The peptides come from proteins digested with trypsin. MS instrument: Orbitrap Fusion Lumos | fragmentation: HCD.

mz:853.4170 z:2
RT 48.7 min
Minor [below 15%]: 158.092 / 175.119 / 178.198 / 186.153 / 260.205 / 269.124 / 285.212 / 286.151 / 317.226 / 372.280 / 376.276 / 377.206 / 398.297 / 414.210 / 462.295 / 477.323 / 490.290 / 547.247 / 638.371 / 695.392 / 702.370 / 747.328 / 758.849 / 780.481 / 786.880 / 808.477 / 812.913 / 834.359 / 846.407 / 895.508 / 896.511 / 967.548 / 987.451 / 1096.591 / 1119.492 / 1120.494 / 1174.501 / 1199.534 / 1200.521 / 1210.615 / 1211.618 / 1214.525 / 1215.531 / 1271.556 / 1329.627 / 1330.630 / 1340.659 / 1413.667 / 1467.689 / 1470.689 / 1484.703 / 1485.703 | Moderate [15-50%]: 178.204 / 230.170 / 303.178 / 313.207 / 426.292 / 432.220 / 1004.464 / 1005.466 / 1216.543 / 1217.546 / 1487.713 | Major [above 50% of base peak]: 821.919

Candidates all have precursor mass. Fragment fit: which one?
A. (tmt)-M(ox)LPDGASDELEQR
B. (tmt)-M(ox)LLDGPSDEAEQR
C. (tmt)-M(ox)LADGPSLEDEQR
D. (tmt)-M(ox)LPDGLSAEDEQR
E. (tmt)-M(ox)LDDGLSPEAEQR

D = (tmt)-M(ox)LPDGLSAEDEQR.

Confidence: 0.99
Fragment assignments: 175.119 y1 +R; 303.178 y2 +Q; 432.220 y3 +E; 547.247 y4 +D; 747.328 y6 +AE; 834.359 y7 +S; 1004.464 y9 +GL; 1119.492 y10 +D; 1216.543 y11 +P; 1329.627 y12 +L; 377.206 b1 +(tmt)-M(ox); 490.290 b2 +L; 702.370 b4 +PD; 158.092 y1-NH3; 286.151 y2-NH3; 414.210 y3-H2O; 426.292 b2-CH4SO; 638.371 b4-CH4SO; 695.392 b5-CH4SO; 808.477 b6-CH4SO; 895.508 b7-CH4SO; 1210.615 b10-CH4SO; 462.295 a2; 230.170 cleaved tag